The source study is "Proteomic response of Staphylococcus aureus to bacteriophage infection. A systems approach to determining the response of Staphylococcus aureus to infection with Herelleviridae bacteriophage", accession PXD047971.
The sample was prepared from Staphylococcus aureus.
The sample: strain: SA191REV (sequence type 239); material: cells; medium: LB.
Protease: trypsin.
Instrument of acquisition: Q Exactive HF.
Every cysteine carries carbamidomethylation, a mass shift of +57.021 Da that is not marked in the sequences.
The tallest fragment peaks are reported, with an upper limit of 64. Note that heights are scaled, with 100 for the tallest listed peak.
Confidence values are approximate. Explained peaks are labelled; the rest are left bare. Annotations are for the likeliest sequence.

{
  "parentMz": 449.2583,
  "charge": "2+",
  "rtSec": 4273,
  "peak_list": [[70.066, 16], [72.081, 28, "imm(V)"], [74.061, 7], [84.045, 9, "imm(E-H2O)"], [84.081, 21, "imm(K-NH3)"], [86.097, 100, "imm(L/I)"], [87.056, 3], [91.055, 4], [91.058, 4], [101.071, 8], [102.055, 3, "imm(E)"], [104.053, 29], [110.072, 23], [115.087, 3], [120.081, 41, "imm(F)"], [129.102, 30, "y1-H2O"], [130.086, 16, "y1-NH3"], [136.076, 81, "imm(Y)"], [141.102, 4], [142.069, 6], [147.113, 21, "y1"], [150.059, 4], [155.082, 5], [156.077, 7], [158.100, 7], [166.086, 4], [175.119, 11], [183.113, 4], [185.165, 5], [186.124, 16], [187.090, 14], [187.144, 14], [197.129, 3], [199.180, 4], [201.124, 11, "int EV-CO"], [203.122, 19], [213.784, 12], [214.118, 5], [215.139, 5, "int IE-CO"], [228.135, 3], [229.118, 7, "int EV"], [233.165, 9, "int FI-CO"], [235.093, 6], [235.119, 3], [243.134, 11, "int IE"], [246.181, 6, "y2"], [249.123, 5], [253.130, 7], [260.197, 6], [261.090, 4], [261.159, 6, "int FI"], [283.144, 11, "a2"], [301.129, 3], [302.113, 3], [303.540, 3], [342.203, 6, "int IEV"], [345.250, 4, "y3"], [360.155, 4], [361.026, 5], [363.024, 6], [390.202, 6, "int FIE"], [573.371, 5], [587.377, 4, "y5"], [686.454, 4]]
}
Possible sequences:
#1 YFIEVVK, 0.95
Calculated monoisotopic mass: 896.5008 Da; Error: +1.4 ppm; Bond coverage: 4 of 6; Observed mass: 896.502 Da; Order not shown by the fragments: Y1-F2, I3-E4